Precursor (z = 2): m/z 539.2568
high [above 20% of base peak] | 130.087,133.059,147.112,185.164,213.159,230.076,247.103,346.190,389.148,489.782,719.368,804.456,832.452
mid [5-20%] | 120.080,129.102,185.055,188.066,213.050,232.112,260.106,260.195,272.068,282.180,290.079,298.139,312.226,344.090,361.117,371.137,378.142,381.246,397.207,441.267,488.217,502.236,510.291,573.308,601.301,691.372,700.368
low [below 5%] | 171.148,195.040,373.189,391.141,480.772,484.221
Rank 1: LVVEC[+57.0215]VMNN (near certain, 99%)
Elemental formula: C44H76N12O15S2
Calculated mass: 1076.4995 Da
Cleavages seen: 7 of 8
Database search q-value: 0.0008
Peptide ends: one end was not made by the enzyme
Order not shown by the fragments: L1-V2
Peak annotations: y1 (133.059) | a2 (185.164) | b2 (213.159) | y2-17 (230.076) | y2 (247.103) | b3 (312.226) | y3-17 (361.117) | int VEC[+57.0215]-18 (371.137) | y3 (378.142) | int VEC[+57.0215] (389.148) | b4 (441.267) | int VVEC[+57.0215] (488.217) | b5 (601.301) | b6 (700.368)

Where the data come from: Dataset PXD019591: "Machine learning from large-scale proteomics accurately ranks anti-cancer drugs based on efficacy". The sample was obtained from Homo sapiens. Sample conditions: material: cancer cell line. For digestion, trypsin was used. The data come from Q Exactive Plus.